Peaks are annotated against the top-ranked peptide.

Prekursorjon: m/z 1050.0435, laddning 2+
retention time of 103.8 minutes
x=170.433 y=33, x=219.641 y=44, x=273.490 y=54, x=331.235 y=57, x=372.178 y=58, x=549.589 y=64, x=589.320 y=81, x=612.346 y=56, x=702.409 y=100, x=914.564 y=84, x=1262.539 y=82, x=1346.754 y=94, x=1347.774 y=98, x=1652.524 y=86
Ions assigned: [(331.235, "y3"), (372.178, "internal-IEE"), (589.320, "y5"), (702.409, "y6"), (914.564, "y8"), (1346.754, "y12")]
Best match: YGGPGSSFFDAVLVIEELAK (strong, 90%)
Molecular formula: C98H147N21O30; Precursor mass error: +4.8 ppm; Share of listed intensity explained: 48%; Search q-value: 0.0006; Precursor neutral mass: 2098.072 Da; Residues whose order the peaks leave open: Y1-F8, F9-V12, L13-V14, L18-K20

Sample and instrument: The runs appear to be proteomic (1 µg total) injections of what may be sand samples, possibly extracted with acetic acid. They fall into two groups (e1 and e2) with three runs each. Digestion was done with trypsin. These are HCD spectra.